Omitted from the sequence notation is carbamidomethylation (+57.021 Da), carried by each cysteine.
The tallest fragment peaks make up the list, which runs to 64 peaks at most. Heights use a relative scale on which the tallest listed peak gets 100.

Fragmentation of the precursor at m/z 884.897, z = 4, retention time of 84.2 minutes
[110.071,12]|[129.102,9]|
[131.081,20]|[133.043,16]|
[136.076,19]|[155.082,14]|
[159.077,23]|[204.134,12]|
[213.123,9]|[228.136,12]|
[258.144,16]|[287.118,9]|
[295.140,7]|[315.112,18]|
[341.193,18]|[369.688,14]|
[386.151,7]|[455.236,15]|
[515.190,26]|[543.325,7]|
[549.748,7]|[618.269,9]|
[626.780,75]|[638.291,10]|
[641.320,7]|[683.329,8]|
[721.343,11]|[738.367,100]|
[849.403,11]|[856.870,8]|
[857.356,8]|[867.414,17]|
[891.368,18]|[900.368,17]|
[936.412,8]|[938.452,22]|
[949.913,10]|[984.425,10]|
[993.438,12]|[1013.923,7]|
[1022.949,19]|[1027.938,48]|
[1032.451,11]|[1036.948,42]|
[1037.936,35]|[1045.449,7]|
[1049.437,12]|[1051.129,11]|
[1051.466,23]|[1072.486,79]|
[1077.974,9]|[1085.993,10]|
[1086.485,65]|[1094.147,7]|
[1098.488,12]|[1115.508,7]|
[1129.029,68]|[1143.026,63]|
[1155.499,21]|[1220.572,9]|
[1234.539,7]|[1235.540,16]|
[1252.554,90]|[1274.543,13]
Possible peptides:
#1 SAVQGPPERDLCGCYSVSSVLPGCAEPWNHGK, carrying a sodium ion in place of a proton (+21.982 Da) at an undetermined site - 90%
Taxon: Homo sapiens
Assigned peaks:
mz,ion
110.071,imm. H
129.102,y1-H2O
131.081,a2
133.043,imm. C(cam)
136.076,imm. Y
155.082,internal-GP
159.077,b2
204.134,y2
228.136,internal-VQ
258.144,b3
315.112,internal-PGC
341.193,y3
369.688,y6++
386.151,internal-PGCA
455.236,y4
515.190,internal-PGCAE
549.748,y9++
618.269,y11-NH3++
626.780,y11++
641.320,y5
683.329,y12++
721.343,y6-NH3
738.367,y6
849.403,y7-H2O
856.870,b15++
867.414,y7
891.368,b16-H2O++
900.368,b16++
938.452,y8
949.913,b17++
984.425,b18-H2O++
993.438,b18++
1027.938,b19-H2O++
1036.948,b19++
1051.129,y28+++
1051.466,y28+++ 13C
1077.974,b20-NH3++
1086.485,b20++
1098.488,y9
1143.026,b21++
1155.499,y10
1234.539,y11-H2O
1235.540,y11-NH3
1252.554,y11

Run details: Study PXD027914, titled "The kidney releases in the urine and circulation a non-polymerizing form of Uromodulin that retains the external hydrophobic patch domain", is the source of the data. Organism(s): Homo sapiens. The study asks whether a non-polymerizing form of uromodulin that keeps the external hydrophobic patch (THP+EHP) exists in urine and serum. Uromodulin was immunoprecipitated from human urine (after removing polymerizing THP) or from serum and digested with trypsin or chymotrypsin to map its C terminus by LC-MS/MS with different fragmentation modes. Sample details: material: urine; method: Orbitrap Exploris 480, FAIMS 3 compensation voltages, 180 min gradient. Proteins were cut into peptides with trypsin. Fragmentation was done with HCD.